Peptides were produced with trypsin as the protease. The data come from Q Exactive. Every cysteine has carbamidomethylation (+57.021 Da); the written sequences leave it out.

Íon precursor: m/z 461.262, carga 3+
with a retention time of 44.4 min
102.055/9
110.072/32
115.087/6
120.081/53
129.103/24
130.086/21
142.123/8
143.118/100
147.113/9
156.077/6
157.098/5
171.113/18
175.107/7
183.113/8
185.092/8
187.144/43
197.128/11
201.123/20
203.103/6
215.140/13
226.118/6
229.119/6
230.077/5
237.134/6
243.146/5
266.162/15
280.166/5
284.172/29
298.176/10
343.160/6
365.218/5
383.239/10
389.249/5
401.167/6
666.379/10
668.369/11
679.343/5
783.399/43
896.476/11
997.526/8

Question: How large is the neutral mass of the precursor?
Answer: The calculation (m/z − 1.00728) × 3 returns 1380.764 Da.

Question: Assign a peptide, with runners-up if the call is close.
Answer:
1) GILTTIDGEVVHK	99%

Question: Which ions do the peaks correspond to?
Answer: 102.055 = immonium E; 110.072 = immonium H; 129.103 = y1-18; 130.086 = y1-17; 143.118 = a2; 147.113 = y1; 171.113 = b2; 175.107 = int TT-28; 185.092 = int TT-18; 187.144 = int LT-28; 197.128 = int LT-18; 201.123 = int ID-28; 203.103 = int TT; 215.140 = int LT; 229.119 = int ID; 237.134 = int VH; 266.162 = y2-18; 284.172 = y2; 383.239 = y3; 401.167 = int DGEV; 668.369 = y6; 783.399 = y7; 896.476 = y8; 997.526 = y9

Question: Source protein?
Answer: proton-translocating NAD(P)(+) transhydrogenase (TPE_1738, S5ZNP3, Treponema pedis), residues 356 to 368.

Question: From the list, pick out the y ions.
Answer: y1, y2, y3, y6, y7, y8 and y9.

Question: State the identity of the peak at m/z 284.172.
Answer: m/z 284.172 is assigned as y2, that is, the last 2 residues (HK), charge 1+.